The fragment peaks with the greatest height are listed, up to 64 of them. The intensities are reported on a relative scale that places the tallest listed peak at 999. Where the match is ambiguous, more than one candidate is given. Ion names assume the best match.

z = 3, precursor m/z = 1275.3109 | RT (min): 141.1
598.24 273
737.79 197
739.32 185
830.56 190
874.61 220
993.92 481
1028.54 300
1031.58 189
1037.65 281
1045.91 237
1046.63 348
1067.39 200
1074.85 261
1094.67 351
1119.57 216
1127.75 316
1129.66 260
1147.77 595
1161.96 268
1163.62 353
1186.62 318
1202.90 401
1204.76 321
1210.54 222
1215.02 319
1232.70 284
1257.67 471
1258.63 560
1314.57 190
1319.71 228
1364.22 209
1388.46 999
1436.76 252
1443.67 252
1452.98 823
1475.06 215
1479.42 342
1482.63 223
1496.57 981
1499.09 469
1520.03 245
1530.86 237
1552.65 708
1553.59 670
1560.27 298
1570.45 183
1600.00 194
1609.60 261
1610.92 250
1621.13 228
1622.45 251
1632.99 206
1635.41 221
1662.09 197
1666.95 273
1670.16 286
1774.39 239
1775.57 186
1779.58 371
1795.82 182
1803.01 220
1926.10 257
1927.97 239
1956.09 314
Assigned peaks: 1520.03: y14, 1215.02: y22^2, 1258.63: y23^2 +S, 1388.46: y26^2 +GTT, 1452.98: y27^2 +E, 1496.57: y28^2 +S, 1552.65: y29^2 +L, 1609.60: y30^2 +L, 1774.39: y33^2 +SEN, 1031.58: b9-H2O, 1570.45: b29-H2O^2
Hits:
- YLSENLLSEGTTSYLATTMTQSTDK[Label:13C(6)15N(2)]IDNALTNIAK[Label:13C(6)15N(2)]	very likely, 90%
Modified residues: a heavy SILAC label on K25 and a heavy SILAC label on K35; Chemical formula: C151[13C]12H267N37[15N]4O61S; Precursor error: +1.4 ppm; Matched intensity: 27%; Bond coverage: 9 of 34; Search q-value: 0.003; Source protein: N-acetylglucosamine-6-phosphate deacetylase (nagA, A0A0H3K7G5); Taxon: Staphylococcus aureus; Observed mass: 3822.911 Da; Order not fixed by the main ion series: Y1-L2, S3-N5, G10-T12, Y14-Q21, S22-K35

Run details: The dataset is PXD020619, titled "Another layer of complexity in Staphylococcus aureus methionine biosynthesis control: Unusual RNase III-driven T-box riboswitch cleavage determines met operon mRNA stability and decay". Sample species: Staphylococcus aureus subsp. aureus str. Newman. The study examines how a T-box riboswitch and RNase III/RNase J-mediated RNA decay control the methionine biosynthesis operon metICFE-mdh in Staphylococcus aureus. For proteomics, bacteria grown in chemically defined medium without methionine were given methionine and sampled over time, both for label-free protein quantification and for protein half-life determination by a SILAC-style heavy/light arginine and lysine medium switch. Enzyme: trypsin. Fragmented using CID. Fragment tolerance: 0.5 m/z.